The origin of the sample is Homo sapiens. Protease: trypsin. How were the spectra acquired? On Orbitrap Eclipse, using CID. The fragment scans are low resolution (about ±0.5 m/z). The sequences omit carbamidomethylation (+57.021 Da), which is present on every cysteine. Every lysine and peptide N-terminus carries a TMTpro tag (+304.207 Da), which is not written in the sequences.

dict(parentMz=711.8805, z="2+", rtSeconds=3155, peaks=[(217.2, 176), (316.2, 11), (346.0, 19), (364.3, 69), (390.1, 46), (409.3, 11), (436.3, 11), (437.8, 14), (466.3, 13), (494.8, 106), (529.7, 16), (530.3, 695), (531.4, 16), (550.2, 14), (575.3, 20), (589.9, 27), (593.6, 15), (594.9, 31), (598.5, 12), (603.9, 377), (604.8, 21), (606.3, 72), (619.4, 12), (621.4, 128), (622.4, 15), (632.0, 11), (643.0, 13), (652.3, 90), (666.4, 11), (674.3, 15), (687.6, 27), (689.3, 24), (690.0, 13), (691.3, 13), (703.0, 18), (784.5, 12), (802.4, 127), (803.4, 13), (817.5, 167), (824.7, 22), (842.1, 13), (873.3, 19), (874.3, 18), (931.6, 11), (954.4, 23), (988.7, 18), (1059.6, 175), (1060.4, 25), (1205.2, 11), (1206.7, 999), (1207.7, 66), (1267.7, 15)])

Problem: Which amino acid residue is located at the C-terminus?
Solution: Threonine (T)

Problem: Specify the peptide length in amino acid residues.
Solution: A total of 13 residues.

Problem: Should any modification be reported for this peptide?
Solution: None.

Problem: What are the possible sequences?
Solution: GSTAPVGGGAFPT
Conf.: near certain
Runners-up: none

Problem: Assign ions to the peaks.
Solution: y2 at 217.2, y3 at 364.3, y7 at 606.3, b4 at 621.4, b4 M+1 at 622.4, y9 at 802.4, y9 M+1 at 803.4, b6 at 817.5, b10 at 1059.6, b11 at 1206.7, b11 M+1 at 1207.7

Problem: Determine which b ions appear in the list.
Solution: b4, b6, b10 and b11.

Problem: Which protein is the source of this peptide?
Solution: Protein disulfide-isomerase A6 (PDIA6, Q15084), residues 393 to 405.

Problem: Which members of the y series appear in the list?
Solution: y2, y3, y7 and y9.

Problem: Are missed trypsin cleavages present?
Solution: No, none.